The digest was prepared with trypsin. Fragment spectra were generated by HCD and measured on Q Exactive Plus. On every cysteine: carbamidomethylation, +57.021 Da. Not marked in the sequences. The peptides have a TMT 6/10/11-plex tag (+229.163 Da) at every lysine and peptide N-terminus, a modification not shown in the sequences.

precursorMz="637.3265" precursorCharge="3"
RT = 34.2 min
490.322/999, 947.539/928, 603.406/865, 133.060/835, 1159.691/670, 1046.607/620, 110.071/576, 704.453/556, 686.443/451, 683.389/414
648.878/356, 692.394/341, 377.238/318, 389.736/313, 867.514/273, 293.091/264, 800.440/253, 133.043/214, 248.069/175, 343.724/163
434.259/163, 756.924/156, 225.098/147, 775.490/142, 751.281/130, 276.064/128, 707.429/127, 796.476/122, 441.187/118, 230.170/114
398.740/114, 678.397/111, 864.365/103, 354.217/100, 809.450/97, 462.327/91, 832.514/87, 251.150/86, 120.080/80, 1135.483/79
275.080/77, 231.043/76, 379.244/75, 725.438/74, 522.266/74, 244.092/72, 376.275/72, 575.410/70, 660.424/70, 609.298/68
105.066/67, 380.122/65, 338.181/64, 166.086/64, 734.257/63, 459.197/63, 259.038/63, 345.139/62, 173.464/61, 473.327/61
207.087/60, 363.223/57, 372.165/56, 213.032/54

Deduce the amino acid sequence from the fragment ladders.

The precursor has m/z 637.3265 and charge 3+, which gives a neutral mass of 1908.958 Da.

y series, reading in from the C-terminus, initial value water plus a proton (19.018):
y1 133.060: +114.042 = N
y2 293.091: +160.031 = C(+57.02)
y3 380.122: +87.031 = S
y 751.281: +371.159 = an unresolved gap
y 864.365: +113.084 = L/I
y 1135.483: +271.118 = a gap, perhaps D + R
From the last y ion to the whole peptide (MH+): 774.48 = an unresolved gap

b ions, from the N-terminus, starting at a proton (1.007):
b1 377.238: +376.231 = F with the terminal +229.16
b2 490.322: +113.084 = L/I
b3 603.406: +113.084 = L/I
b4 704.453: +101.047 = T
b5 775.490: +71.037 = A
b6 832.514: +57.024 = G
b7 947.539: +115.025 = D
b8 1046.607: +99.068 = V
b9 1159.691: +113.084 = L/I

So far the sequence reads FLLTAGDVL[371.159]SCN, with masses in place of the unread parts. Leu and Ile weigh the same, so both are written L.

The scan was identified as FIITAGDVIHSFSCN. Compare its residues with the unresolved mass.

HSF accounts for the 371.159 gap (calc. 371.159).
Calculated mass 1908.961 Da; observed 1908.958 Da.

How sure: 99%
Fragment assignments: 110.071: imm H, 120.080: imm F, 133.043: imm C(cam), 133.060: y1, 207.087: int HS-H2O, 225.098: int HS, 230.170: tag ion, 244.092: int AGD, 248.069: int SC, 251.150: int IH, 275.080: y2-H2O, 276.064: y2-NH3, 293.091: y2, 338.181: int IHS, 345.139: int TAGD, 372.165: int HSF, 377.238: b1, 380.122: y3, 459.197: int HSFS, 462.327: a2, 490.322: b2, 575.410: a3, 603.406: b3, 648.878: b10++, 683.389: b11-H2O++, 686.443: b4-H2O, 692.394: b11++, 704.453: b4, 734.257: y6-NH3, 751.281: y6, 756.924: b12-H2O++, 775.490: b5, 800.440: b13-H2O++, 809.450: b13++, 832.514: b6, 864.365: y7, 947.539: b7, 1046.607: b8, 1135.483: y10, 1159.691: b9